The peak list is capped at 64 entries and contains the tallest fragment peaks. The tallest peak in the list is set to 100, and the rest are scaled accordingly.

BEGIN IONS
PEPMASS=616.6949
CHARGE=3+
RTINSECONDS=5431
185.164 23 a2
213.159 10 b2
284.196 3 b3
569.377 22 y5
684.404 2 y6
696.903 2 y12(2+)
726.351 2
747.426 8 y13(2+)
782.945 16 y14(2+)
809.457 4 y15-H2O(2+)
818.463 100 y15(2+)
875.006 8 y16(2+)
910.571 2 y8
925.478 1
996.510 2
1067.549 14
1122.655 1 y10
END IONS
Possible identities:
#1 VIAATNRPDILDPALLR	secure, 99%
Mods: none
Elemental formula: C82H142N24O24
Calculated monoisotopic mass: 1847.0629 Da
Precursor error: -0.0 ppm
Explained intensity: 91%
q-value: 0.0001

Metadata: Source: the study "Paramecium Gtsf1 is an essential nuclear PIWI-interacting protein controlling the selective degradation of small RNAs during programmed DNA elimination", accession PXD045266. The origin of the sample is Paramecium triaurelia. The digesting enzyme was trypsin. Source instrument: LTQ Orbitrap Elite.